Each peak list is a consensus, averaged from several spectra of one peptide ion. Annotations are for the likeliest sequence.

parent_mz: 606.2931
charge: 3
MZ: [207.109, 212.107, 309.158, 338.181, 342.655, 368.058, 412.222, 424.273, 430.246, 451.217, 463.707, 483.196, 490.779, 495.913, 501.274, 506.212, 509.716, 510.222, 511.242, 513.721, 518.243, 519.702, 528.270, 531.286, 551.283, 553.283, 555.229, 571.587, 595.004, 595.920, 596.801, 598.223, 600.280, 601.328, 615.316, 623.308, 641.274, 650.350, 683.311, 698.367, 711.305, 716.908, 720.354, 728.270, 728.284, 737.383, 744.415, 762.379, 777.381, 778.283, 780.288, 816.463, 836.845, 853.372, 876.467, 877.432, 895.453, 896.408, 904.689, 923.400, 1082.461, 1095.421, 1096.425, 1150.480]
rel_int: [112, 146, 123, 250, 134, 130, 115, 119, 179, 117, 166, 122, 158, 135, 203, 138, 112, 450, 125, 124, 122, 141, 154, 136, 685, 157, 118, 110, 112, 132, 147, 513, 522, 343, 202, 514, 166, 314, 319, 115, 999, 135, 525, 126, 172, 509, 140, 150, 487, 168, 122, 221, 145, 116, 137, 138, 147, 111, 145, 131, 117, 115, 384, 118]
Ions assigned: 338.181 (y2), 483.196 (b4), 551.283 (y4), 598.223 (b5), 600.280 (precursor-H2O(3+)), 650.350 (y5), 683.311 (b13(2+)), 711.305 (b6), 720.354 (y6-NH3), 737.383 (y6), 877.432 (y8-H2O), 895.453 (y8), 1150.480 (b11-NH3)
Possible identities:
* DVHMDLPNGTSVVNYR [0.99]
PTMs: none
Molecular formula: C77H121N23O26S
Cleavages seen: 9 of 15
Order taken from the database: D1-M4, P7-N8, G9-T10, Y15-R16

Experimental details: Source species: Zea mays. Note that fragmentation was by CID.